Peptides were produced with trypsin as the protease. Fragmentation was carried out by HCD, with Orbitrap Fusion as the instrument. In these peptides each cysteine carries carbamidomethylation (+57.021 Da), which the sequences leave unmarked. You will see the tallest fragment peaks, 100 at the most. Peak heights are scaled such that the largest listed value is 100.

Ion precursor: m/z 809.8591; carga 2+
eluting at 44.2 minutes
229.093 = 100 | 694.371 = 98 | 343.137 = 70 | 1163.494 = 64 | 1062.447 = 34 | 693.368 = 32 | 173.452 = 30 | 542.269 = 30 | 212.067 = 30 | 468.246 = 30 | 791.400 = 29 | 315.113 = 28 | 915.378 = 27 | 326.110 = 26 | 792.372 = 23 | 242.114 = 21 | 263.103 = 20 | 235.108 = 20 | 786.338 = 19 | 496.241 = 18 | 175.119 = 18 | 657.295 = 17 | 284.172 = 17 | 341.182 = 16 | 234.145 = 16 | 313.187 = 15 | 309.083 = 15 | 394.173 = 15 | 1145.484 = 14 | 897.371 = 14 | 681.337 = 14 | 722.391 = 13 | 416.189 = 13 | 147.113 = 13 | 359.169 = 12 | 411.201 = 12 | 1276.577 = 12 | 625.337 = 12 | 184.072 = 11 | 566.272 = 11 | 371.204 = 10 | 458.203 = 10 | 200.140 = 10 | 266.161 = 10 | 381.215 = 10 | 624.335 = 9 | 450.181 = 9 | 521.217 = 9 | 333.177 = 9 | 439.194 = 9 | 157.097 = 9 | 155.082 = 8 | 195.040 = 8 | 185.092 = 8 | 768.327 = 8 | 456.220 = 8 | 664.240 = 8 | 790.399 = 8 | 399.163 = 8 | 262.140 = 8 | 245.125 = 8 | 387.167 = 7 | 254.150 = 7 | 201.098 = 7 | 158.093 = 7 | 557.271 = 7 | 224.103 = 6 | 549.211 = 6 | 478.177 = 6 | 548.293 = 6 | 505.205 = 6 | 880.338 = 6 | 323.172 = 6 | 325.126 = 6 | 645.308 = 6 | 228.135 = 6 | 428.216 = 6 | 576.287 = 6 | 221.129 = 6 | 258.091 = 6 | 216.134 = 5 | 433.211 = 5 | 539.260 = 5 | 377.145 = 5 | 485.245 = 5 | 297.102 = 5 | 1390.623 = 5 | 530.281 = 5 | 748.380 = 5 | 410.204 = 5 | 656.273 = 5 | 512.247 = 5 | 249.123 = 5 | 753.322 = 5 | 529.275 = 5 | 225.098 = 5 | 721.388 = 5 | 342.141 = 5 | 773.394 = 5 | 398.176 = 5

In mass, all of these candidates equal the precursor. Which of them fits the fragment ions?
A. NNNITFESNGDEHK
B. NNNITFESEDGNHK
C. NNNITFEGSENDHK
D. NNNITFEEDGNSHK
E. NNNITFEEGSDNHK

Answer: D
Matching b and y ions: 13 for A, 13 for B, 13 for C, 16 for D and 14 for E.

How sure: 99%
Peaks accounted for: 147.113 y1, 201.098 a2, 212.067 b2-NH3, 229.093 b2, 266.161 y2-H2O, 284.172 y2, 325.126 b3-H2O, 326.110 b3-NH3, 343.137 b3, 371.204 y3, 439.194 b4-NH3, 456.220 b4, 485.245 y4, 529.275 a5, 539.260 b5-H2O, 542.269 y5, 557.271 b5, 657.295 y6, 768.327 y7-H2O, 786.338 y7, 897.371 y8-H2O, 915.378 y8, 1062.447 y9, 1145.484 y10-H2O, 1163.494 y10, 1276.577 y11, 1390.623 y12